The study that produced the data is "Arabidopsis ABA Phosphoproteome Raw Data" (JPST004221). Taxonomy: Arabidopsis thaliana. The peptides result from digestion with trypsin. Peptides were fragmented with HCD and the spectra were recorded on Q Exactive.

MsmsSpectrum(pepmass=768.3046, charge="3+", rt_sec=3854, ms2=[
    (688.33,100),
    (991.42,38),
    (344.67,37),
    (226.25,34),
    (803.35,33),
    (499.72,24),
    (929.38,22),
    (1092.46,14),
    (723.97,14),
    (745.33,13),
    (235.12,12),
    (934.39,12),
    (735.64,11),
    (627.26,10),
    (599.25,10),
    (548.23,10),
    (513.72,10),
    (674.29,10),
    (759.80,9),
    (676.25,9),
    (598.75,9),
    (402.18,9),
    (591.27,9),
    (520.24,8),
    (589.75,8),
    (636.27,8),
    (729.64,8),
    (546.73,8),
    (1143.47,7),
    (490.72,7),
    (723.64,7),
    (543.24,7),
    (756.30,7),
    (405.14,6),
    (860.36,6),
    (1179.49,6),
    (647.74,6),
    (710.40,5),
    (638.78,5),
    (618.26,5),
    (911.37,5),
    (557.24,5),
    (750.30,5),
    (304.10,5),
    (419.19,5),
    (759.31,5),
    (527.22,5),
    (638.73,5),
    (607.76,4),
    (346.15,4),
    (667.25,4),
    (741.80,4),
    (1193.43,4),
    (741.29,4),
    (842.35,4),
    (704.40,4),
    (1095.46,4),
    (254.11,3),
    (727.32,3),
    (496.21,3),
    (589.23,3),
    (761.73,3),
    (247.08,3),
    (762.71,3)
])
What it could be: {"HPEYFADS[Phospho]PSTGMDPATRDE": 0.99}
PTMs: phosphorylation on S8
Precursor error: +1.5 ppm
Order not shown by the fragments: H1-P2, E3-Y4, R18-E20
Peak assignments: y3 419.19 | y4 520.24 | y5 591.27 | y6 688.33 | y6 2+ 344.67 | y7 803.35 | y7 2+ 402.18 | y8 934.39 | y9 991.42 | y9 2+ 496.21 | y10 1092.46 | y10 2+ 546.73 | y11 1179.49 | y12 2+ 638.78 | b2 235.12 | b4 527.22 | b5 674.29 | b6 745.33 | b7 860.36 | b3-H2O 346.15 | b6-H2O 727.32 | b7-H2O 842.35 | b8-H3PO4 929.38 | b9-H3PO4 2+ 513.72 | b10-H2O 1193.43 | b10-H3PO4 2+ 557.24 | b11-H3PO4 2+ 607.76 | b11-H2O 2+ 647.74 | b12-H3PO4 2+ 636.27 | b12-H2O 2+ 676.25 | b14-H3PO4 2+ 759.31 | p-H3PO4 3+ 735.64 | internal MD 247.08 | internal GMD 304.10 | internal TGMD 405.14 | internal PSTGMD 589.23